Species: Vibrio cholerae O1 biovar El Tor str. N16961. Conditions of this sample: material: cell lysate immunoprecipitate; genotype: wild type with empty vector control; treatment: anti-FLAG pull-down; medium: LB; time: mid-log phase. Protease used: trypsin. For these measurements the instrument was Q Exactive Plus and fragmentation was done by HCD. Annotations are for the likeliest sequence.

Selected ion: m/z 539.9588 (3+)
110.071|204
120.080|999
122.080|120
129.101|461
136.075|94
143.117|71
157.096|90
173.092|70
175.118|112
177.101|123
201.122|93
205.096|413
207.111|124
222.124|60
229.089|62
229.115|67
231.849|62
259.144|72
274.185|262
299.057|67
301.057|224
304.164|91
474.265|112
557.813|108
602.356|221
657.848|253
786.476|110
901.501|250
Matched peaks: 120.08 imm(F) | 129.10 internal GV-CO | 205.10 b2 | 274.19 y2 | 657.85 y13++ | 901.50 y8 | 602.36 y5 | 177.10 a2 | 175.12 y1 | 474.27 y4 | 786.48 y7 | 557.81 y11++ | 201.12 internal EV-CO | 304.16 b3 | 157.10 internal GV | 229.12 internal EV
Assignment: FGVAEGGVDALKAEVR
Assignment confidence: near certain
Other possibilities: none
Formula: C71H116N20O23 | Monoisotopic mass: 1616.8522 Da | Error: +1.5 ppm | Bonds covered: 9 of 15 | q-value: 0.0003 | Source protein: Trigger factor (tig, Q9KQS5) | Residues: 256-271 | Species: Vibrio cholerae | Precursor neutral mass: 1616.855 Da